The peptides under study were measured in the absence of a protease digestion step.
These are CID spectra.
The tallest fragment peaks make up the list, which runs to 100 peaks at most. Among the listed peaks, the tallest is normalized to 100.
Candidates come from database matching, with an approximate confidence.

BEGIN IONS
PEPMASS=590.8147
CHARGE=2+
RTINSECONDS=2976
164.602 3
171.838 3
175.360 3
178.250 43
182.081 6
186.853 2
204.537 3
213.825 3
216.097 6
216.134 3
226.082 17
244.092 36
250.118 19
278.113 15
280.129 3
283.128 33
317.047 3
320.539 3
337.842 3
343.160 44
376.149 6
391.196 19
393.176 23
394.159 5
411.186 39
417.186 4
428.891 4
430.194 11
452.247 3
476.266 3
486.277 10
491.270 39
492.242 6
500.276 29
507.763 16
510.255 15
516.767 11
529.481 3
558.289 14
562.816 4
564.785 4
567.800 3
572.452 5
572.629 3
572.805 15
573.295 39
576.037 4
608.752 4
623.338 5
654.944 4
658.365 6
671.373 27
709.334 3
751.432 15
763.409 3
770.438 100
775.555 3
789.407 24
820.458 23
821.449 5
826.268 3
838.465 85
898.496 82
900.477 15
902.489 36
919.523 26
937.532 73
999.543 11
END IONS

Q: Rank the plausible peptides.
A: NEVSKIVQTY (confidence 0.99)

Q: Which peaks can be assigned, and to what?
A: y1 182.081, a2 216.097, int(SK) 216.134, b2-H2O 226.082, b2 244.092, y2 283.128, b3 343.160, y3-H2O 393.176, y3-NH3 394.159, y3 411.186, b4 430.194, b9-H2O++ 491.270, y4-H2O 492.242, b9++ 500.276, y4 510.255, b5 558.289, y5 623.338, b6 671.373, y6 751.432, b7 770.438, y7-H2O 820.458, y7 838.465, b8 898.496, y8-H2O 919.523, y8 937.532, b9 999.543

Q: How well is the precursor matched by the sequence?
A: Theory gives m/z 590.8141; the error is then +1.1 ppm.

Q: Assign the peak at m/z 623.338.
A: The identity of the m/z 623.338 peak is y5: the last 5 residues (IVQTY), charge 1+.

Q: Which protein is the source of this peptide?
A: Alpha-actinin-1 (ACTN1, P12814), residues 573 to 582.

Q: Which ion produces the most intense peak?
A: The identity of the m/z 770.438 peak is b7: the first 7 residues (NEVSKIV), charge 1+.